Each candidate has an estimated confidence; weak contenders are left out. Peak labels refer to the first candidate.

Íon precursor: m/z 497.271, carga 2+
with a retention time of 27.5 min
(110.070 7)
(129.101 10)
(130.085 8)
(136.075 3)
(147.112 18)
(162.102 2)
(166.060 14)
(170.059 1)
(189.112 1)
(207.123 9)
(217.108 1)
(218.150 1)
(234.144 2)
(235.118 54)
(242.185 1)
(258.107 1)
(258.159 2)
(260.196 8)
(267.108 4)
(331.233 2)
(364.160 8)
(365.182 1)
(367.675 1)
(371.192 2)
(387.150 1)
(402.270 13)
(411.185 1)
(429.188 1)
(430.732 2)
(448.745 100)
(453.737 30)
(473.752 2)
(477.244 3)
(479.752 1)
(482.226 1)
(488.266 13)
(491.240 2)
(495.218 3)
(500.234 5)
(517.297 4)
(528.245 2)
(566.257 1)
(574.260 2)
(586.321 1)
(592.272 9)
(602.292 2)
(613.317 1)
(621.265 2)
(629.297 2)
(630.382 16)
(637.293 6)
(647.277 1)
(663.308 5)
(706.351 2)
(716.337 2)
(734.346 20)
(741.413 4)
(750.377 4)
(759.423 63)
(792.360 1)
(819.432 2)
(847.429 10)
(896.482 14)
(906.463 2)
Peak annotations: 147.112 -> y1+ +K, 260.196 -> y2+ +L, 331.233 -> y3+ +A, 402.270 -> y4+ +A, 517.297 -> y5+ +D, 630.382 -> y6+ +I, 759.423 -> y7+ +E, 896.482 -> y8+ +H, 448.745 -> y8++, 235.118 -> b2+ +PH, 364.160 -> b3+ +E, 477.244 -> b4+ +I, 592.272 -> b5+ +D, 663.308 -> b6+ +A, 734.346 -> b7+ +A, 367.675 -> b7++, 847.429 -> b8+ +L, 129.101 -> y1-H2O+, 130.085 -> y1-NH3+, 242.185 -> y2-H2O+, 741.413 -> y7-H2O+, 217.108 -> b2-H2O+, 574.260 -> b5-H2O+, 716.337 -> b7-H2O+, 207.123 -> a2+, 706.351 -> a7+, 819.432 -> a8+, 488.266 -> parent-H2O++, 258.107 -> int(DAA), 267.108 -> int(HE), 371.192 -> int(IDAA), 495.218 -> int(HEID), 110.070 -> immonium H
Best hit: PHEIDAALK
Est. probability: 0.99
Close rivals: n/a
Modified residues: none | Intensity explained: 81% | Backbone bonds with an ion: 8 of 8 | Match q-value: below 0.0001 | Observed mass: 992.527 Da

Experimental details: Organisms in this study: Yarrowia lipolytica and Rhodotorula toruloides. The sample: strain: IFO0880; material: cells; method: label-free data-dependent acquisition, Orbitrap Fusion Lumos. Digestion enzyme: trypsin. Fragmented using HCD.